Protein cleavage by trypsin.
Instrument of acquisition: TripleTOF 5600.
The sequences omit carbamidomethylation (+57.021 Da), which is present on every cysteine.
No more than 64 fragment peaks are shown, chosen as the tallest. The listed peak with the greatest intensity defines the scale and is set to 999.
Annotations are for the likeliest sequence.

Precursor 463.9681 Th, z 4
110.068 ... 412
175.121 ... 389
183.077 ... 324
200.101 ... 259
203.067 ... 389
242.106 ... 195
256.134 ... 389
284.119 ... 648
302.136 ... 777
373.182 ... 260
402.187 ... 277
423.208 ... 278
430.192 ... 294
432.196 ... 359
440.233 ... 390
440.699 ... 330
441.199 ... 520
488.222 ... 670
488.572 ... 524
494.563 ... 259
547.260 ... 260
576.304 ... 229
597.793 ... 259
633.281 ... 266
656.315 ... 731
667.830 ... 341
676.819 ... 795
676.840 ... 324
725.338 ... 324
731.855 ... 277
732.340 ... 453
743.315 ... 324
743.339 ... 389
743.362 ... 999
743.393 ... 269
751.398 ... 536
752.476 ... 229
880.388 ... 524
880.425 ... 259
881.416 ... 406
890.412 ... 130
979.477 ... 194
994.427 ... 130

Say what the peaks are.
y1 +R = 175.121 | y4 +HAG = 440.233 | y6 +SE = 656.315 | y7 +S = 743.339 | y8 +H = 880.388 | y8++ = 440.699 | y9 +V = 979.477 | y10++ +N = 547.260 | y11++ +T = 597.793 | y13++ +GT = 676.819 | b2 +DS = 203.067 | b3 +V = 302.136 | y4-NH3 = 423.208 | y7-H2O = 725.338 | y8-NH3++ = 432.196 | y14-H2O++ = 731.855 | y14-NH3++ = 732.340 | b3-H2O = 284.119 | b8-NH3 = 743.315 | Imm-H = 110.068

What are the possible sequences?
DSVAQGTTNVHSSEHAGR
Confidence: confident

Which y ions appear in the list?
y1, y4, y6, y7, y8, y9, y10, y11 and y13.

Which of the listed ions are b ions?
b2 and b3.

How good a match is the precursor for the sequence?
Taking 463.9688 as the calculated m/z, the error equals -1.4 ppm.

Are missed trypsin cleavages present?
Zero missed sites.